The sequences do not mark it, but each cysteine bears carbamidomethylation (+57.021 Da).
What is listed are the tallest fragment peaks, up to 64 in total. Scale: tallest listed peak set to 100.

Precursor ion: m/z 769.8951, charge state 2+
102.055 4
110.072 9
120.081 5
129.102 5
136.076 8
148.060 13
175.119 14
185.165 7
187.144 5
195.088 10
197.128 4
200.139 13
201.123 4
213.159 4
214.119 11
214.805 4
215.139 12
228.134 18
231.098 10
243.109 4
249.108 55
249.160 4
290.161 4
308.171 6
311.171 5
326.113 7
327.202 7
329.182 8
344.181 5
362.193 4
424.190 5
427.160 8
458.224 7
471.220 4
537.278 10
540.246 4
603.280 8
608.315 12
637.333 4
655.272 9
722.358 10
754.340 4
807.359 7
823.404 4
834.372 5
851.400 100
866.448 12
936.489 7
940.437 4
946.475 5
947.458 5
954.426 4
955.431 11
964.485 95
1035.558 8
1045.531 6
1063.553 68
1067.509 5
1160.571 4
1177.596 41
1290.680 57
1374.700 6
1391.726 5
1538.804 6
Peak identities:
148.060: y1
249.108: y2
362.193: y3
195.088: b2
308.171: b3
537.278: b5
608.315: b6
722.358: b7
851.400: b8
964.485: b9
1063.553: b10
1177.596: b11
1290.680: b12
1391.726: b13
231.098: y2-H2O
344.181: y3-H2O
458.224: y4-H2O
290.161: b3-H2O
834.372: b8-NH3
946.475: b9-H2O
947.458: b9-NH3
1160.571: b11-NH3
637.333: b12-NH3++
1374.700: b13-NH3
823.404: a8
936.489: a9
1035.558: a10
185.165: int(LV-CO)
187.144: int(IT-CO)
197.128: int(IT-H2O)
200.139: int(NL-CO)
213.159: int(LV)
214.119: int(VN)
215.139: int(IT)
228.134: int(NL)
311.171: int(NLT-H2O)
327.202: int(LVN)
329.182: int(NLT)
102.055: imm E
110.072: imm H
Candidates, best first: {"HGITQANELVNLTE": 0.99}
Theoretical neutral mass: 1537.7736 Da
Precursor mass error: +1.3 ppm
Matched intensity: 82%
Cleavages seen: 11 of 13
Source protein: Exportin-2 (CSE1L, P55060)
Species: Homo sapiens
Neutral mass: 1537.776 Da
Termini: one end was not made by the enzyme

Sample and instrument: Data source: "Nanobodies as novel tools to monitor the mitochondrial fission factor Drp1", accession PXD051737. Sample: Homo sapiens. The sample: strain: U2OS; material: cell lysate pull-down (bound fraction); extract: nanotrap immunoprecipitation. The digesting enzyme was trypsin. The data come from Q Exactive HF. Charge deconvolution was applied to those fragments whose charge was readable.